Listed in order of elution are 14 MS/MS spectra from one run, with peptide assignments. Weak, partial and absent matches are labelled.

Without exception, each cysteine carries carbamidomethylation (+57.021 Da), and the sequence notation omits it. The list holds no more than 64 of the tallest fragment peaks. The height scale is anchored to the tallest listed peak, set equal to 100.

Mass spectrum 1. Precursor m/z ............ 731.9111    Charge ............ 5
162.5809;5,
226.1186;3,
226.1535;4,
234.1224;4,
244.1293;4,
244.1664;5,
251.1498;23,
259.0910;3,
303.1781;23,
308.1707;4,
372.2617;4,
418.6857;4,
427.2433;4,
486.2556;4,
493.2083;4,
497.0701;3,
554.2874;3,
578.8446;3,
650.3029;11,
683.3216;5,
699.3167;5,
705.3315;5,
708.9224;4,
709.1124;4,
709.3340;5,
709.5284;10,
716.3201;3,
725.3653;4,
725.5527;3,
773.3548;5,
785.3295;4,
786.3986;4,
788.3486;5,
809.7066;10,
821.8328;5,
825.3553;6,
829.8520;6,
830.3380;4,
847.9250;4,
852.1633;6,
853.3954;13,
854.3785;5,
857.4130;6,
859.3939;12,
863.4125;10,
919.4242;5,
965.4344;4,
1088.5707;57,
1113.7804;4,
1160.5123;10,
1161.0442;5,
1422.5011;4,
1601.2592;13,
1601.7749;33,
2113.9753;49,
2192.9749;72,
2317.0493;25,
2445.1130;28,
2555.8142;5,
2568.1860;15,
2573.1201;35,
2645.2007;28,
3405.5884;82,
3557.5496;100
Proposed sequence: no reliable match

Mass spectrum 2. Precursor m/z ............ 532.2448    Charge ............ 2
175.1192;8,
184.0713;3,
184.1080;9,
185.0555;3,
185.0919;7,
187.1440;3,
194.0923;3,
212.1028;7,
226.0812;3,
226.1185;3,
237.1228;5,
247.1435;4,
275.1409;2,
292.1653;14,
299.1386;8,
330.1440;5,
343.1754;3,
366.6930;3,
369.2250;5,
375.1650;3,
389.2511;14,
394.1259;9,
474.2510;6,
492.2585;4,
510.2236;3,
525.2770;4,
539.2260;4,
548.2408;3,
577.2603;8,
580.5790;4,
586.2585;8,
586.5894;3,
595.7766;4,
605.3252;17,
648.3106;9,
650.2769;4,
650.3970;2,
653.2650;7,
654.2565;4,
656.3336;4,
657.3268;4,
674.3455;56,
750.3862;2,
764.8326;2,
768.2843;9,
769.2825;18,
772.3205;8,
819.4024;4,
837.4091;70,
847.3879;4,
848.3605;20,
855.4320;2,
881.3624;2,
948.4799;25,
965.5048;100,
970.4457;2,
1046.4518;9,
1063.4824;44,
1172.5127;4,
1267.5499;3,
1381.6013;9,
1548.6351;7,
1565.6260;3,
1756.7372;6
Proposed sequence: KYS(ph)TDLTR (0.90)
Cleavages seen: 4 of 7 | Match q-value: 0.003
Matched peaks:
175.1192;8 y1,
184.0713;3 none,
184.1080;9 none,
185.0555;3 none,
185.0919;7 none,
187.1440;3 none,
194.0923;3 none,
212.1028;7 none,
226.0812;3 none,
226.1185;3 none,
237.1228;5 none,
247.1435;4 none,
275.1409;2 b2-NH3,
292.1653;14 b2,
299.1386;8 none,
330.1440;5 none,
343.1754;3 none,
366.6930;3 none,
369.2250;5 none,
375.1650;3 none,
389.2511;14 y3,
394.1259;9 none,
474.2510;6 none,
492.2585;4 none,
510.2236;3 none,
525.2770;4 none,
539.2260;4 none,
548.2408;3 none,
577.2603;8 b5-H3PO4,
580.5790;4 none,
586.2585;8 none,
586.5894;3 none,
595.7766;4 none,
605.3252;17 y5,
648.3106;9 none,
650.2769;4 none,
650.3970;2 none,
653.2650;7 none,
654.2565;4 none,
656.3336;4 none,
657.3268;4 none,
674.3455;56 y6-H3PO4,
750.3862;2 none,
764.8326;2 none,
768.2843;9 none,
769.2825;18 none,
772.3205;8 y6,
819.4024;4 none,
837.4091;70 y7-H3PO4,
847.3879;4 none,
848.3605;20 none,
855.4320;2 none,
881.3624;2 none,
948.4799;25 none,
965.5048;100 none,
970.4457;2 none,
1046.4518;9 none,
1063.4824;44 p,
1172.5127;4 none,
1267.5499;3 none,
1381.6013;9 none,
1548.6351;7 none,
1565.6260;3 none,
1756.7372;6 none

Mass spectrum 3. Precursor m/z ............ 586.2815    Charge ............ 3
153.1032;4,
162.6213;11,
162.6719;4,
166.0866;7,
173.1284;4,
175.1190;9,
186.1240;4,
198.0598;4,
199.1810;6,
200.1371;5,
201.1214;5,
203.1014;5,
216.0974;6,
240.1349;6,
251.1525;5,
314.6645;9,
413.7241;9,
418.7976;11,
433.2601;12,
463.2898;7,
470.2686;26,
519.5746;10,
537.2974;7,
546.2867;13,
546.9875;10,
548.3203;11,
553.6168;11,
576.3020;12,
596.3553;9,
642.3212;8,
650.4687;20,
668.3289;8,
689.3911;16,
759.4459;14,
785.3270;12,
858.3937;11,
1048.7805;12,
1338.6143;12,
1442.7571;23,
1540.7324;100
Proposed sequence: ISHTS(ph)PDIHLEAQTK (0.55) / ISHT(ph)SPDIHLEAQTK (0.10) / IS(ph)HTSPDIHLEAQTK (0.05)
The fragments leave the site open.
Matched peaks (top candidate):
153.1032;4 none,
162.6213;11 none,
162.6719;4 none,
166.0866;7 none,
173.1284;4 a2,
175.1190;9 none,
186.1240;4 none,
198.0598;4 none,
199.1810;6 none,
200.1371;5 none,
201.1214;5 b2,
203.1014;5 none,
216.0974;6 none,
240.1349;6 none,
251.1525;5 none,
314.6645;9 none,
413.7241;9 y7++,
418.7976;11 none,
433.2601;12 none,
463.2898;7 none,
470.2686;26 y8++,
519.5746;10 y13+++,
537.2974;7 none,
546.2867;13 none,
546.9875;10 none,
548.3203;11 none,
553.6168;11 p-H3PO4+++,
576.3020;12 y5,
596.3553;9 none,
642.3212;8 b12-H3PO4++,
650.4687;20 none,
668.3289;8 none,
689.3911;16 y6,
759.4459;14 none,
785.3270;12 none,
858.3937;11 none,
1048.7805;12 none,
1338.6143;12 none,
1442.7571;23 none,
1540.7324;100 none

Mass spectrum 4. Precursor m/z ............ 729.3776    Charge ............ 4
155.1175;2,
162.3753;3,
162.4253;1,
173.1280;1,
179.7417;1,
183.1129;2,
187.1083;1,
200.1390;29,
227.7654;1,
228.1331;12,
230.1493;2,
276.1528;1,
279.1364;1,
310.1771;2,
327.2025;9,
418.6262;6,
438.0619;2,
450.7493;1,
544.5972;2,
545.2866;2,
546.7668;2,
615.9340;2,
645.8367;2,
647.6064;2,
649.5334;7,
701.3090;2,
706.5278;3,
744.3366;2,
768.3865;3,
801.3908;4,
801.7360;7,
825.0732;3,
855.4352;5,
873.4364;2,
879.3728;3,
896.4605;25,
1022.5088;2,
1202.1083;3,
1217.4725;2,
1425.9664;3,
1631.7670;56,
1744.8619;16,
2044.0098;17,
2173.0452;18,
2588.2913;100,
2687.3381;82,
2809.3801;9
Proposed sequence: unknown

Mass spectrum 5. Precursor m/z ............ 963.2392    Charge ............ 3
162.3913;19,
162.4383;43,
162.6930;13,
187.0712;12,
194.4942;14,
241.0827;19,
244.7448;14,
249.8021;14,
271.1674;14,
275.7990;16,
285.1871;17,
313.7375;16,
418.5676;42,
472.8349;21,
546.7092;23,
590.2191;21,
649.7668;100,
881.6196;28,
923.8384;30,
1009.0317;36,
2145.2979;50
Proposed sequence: unassigned

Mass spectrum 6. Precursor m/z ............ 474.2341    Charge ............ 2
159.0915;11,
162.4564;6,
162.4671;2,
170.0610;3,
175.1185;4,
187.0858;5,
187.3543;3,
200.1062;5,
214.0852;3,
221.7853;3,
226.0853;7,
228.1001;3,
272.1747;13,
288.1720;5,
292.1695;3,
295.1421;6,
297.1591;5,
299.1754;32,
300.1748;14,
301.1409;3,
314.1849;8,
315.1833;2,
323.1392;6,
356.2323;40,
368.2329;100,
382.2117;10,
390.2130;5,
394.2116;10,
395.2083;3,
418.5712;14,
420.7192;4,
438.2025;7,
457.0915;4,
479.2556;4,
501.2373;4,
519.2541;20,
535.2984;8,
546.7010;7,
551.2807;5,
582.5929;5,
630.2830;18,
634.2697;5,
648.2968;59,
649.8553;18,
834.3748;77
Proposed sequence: LWEEGWK (0.90)
Cleavages seen: 4 of 6 | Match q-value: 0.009
Matched peaks:
159.0915;11 Imm-W,
162.4564;6 none,
162.4671;2 none,
170.0610;3 none,
175.1185;4 none,
187.0858;5 none,
187.3543;3 none,
200.1062;5 none,
214.0852;3 none,
221.7853;3 none,
226.0853;7 none,
228.1001;3 none,
272.1747;13 a2,
288.1720;5 none,
292.1695;3 none,
295.1421;6 none,
297.1591;5 none,
299.1754;32 none,
300.1748;14 none,
301.1409;3 none,
314.1849;8 none,
315.1833;2 y2-H2O,
323.1392;6 none,
356.2323;40 none,
368.2329;100 none,
382.2117;10 none,
390.2130;5 y3,
394.2116;10 none,
395.2083;3 none,
418.5712;14 none,
420.7192;4 none,
438.2025;7 none,
457.0915;4 none,
479.2556;4 none,
501.2373;4 none,
519.2541;20 y4,
535.2984;8 none,
546.7010;7 none,
551.2807;5 none,
582.5929;5 none,
630.2830;18 y5-H2O,
634.2697;5 none,
648.2968;59 y5,
649.8553;18 none,
834.3748;77 y6

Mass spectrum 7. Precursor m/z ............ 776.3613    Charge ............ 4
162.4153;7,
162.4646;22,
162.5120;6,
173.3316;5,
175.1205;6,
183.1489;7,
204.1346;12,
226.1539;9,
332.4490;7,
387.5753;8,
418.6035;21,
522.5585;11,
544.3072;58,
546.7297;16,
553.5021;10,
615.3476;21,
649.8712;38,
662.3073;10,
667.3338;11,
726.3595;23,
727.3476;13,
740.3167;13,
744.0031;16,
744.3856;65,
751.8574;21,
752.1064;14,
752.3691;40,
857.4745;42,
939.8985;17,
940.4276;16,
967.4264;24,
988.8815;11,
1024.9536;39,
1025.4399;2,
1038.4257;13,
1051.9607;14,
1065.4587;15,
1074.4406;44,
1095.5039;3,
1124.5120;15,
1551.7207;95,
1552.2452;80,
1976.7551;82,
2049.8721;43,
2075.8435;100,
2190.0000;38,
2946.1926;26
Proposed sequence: DEEGS(ph)PERAPNTHFSNAGVAVLEAPKDGK (0.75) / DEEGSPERAPNTHFS(ph)NAGVAVLEAPKDGK (0.05)
The fragments leave the site open.
Matched peaks (top candidate):
162.4153;7 none,
162.4646;22 none,
162.5120;6 none,
173.3316;5 none,
175.1205;6 none,
183.1489;7 none,
204.1346;12 y2,
226.1539;9 int(PK),
332.4490;7 none,
387.5753;8 none,
418.6035;21 none,
522.5585;11 none,
544.3072;58 y5,
546.7297;16 none,
553.5021;10 none,
615.3476;21 y6,
649.8712;38 none,
662.3073;10 none,
667.3338;11 none,
726.3595;23 none,
727.3476;13 y7-NH3,
740.3167;13 none,
744.0031;16 none,
744.3856;65 y7,
751.8574;21 p-H3PO4++++,
752.1064;14 p-H3PO4++++ isotope,
752.3691;40 none,
857.4745;42 y8,
939.8985;17 b18-H3PO4++,
940.4276;16 none,
967.4264;24 none,
988.8815;11 b18++,
1024.9536;39 b20-H3PO4++,
1025.4399;2 none,
1038.4257;13 b19++,
1051.9607;14 none,
1065.4587;15 none,
1074.4406;44 none,
1095.5039;3 none,
1124.5120;15 none,
1551.7207;95 none,
1552.2452;80 none,
1976.7551;82 b18,
2049.8721;43 none,
2075.8435;100 b19,
2190.0000;38 none,
2946.1926;26 none

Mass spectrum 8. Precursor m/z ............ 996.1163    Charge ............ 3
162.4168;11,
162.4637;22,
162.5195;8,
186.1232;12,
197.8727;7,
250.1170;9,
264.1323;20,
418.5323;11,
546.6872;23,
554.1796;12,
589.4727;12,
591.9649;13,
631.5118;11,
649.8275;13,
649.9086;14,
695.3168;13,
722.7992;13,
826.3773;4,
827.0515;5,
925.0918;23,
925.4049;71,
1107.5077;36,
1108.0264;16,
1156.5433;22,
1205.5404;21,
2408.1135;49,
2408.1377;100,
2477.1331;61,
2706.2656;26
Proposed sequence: none found

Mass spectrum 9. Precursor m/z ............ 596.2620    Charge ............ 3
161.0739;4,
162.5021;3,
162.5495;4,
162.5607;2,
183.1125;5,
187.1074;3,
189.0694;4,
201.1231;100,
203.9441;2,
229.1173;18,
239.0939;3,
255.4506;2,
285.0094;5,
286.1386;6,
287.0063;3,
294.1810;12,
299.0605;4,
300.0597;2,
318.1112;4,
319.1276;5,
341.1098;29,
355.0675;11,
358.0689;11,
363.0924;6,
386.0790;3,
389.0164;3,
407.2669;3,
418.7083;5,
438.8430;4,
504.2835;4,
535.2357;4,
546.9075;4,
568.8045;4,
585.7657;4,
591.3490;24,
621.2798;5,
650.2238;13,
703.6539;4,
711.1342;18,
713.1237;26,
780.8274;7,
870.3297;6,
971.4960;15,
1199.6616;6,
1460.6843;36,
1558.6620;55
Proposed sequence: no peptide assigned

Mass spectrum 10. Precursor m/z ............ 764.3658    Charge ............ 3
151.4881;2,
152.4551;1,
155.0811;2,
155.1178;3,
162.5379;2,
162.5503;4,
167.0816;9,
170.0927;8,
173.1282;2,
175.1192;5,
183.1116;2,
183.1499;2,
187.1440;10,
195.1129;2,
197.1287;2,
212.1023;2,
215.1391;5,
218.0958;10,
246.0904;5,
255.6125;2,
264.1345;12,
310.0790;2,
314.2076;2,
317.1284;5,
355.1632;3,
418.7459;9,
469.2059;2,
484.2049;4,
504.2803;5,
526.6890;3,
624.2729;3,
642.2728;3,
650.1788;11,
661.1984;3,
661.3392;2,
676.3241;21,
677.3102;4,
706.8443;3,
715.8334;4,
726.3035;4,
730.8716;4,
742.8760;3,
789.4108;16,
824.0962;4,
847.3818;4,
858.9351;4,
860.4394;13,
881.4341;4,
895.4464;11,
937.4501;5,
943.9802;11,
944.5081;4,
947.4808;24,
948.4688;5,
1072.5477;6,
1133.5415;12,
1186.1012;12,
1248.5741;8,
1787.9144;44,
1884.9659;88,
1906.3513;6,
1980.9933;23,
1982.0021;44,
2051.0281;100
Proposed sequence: AAS(ph)PPASAMELIEQQQQQKR (0.40)
Matched peaks:
151.4881;2 none,
152.4551;1 none,
155.0811;2 none,
155.1178;3 none,
162.5379;2 none,
162.5503;4 none,
167.0816;9 none,
170.0927;8 none,
173.1282;2 none,
175.1192;5 y1,
183.1116;2 none,
183.1499;2 none,
187.1440;10 none,
195.1129;2 int(PP),
197.1287;2 none,
212.1023;2 b3-H3PO4,
215.1391;5 none,
218.0958;10 none,
246.0904;5 none,
255.6125;2 none,
264.1345;12 none,
310.0790;2 b3,
314.2076;2 none,
317.1284;5 none,
355.1632;3 none,
418.7459;9 none,
469.2059;2 none,
484.2049;4 none,
504.2803;5 none,
526.6890;3 none,
624.2729;3 none,
642.2728;3 none,
650.1788;11 none,
661.1984;3 none,
661.3392;2 y17+++,
676.3241;21 none,
677.3102;4 none,
706.8443;3 none,
715.8334;4 none,
726.3035;4 none,
730.8716;4 none,
742.8760;3 none,
789.4108;16 none,
824.0962;4 none,
847.3818;4 none,
858.9351;4 y14++,
860.4394;13 none,
881.4341;4 none,
895.4464;11 none,
937.4501;5 none,
943.9802;11 none,
944.5081;4 none,
947.4808;24 none,
948.4688;5 none,
1072.5477;6 y8,
1133.5415;12 none,
1186.1012;12 none,
1248.5741;8 none,
1787.9144;44 y15,
1884.9659;88 y16,
1906.3513;6 none,
1980.9933;23 none,
1982.0021;44 y17,
2051.0281;100 y18-H3PO4

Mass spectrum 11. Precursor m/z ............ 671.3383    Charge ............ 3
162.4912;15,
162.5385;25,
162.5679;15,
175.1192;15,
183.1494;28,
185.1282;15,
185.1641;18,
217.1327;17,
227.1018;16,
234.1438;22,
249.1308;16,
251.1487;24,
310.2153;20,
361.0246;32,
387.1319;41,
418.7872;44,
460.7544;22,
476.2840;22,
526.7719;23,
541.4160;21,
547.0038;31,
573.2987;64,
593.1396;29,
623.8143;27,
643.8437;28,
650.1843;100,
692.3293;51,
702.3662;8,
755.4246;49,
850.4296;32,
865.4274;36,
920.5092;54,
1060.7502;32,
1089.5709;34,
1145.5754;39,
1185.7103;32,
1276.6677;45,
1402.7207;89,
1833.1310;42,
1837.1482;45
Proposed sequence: no peptide assigned

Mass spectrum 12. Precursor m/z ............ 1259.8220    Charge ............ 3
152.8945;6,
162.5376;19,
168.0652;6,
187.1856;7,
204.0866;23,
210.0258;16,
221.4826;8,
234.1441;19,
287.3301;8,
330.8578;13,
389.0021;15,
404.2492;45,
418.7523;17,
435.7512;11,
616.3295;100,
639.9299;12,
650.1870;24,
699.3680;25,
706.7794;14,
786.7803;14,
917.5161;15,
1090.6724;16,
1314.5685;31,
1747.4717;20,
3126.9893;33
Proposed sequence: unknown

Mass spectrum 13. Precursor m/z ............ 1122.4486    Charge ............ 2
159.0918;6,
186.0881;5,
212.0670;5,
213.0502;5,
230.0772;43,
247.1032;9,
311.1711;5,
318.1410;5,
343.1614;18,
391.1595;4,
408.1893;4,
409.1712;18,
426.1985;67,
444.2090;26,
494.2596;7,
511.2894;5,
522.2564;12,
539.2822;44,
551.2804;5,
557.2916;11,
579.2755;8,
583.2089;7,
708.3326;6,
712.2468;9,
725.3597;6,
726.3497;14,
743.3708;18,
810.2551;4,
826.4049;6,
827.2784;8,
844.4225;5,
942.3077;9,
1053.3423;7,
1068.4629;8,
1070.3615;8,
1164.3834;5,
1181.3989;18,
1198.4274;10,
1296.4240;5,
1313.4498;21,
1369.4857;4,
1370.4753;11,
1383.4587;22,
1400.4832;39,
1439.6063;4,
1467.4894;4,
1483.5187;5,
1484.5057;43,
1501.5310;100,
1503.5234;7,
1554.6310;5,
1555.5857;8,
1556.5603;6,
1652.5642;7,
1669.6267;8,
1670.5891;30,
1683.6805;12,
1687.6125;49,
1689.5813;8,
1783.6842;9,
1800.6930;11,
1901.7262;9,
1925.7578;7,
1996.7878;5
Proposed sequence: unidentified

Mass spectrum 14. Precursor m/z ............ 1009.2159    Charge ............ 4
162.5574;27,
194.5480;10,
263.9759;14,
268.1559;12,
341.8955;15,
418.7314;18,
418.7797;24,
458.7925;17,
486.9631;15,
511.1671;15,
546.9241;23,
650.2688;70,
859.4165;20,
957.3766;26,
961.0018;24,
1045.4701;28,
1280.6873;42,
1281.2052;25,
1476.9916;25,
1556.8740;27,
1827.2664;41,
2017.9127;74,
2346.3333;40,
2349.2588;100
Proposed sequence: no reliable match

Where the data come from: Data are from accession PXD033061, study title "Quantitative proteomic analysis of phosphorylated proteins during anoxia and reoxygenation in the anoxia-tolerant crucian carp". Species sampled: Carassius carassius. Experimental condition: material: brain; extract: phosphopeptides (TiO2 enrichment). Digestion: trypsin. Acquisition instrument: Q Exactive.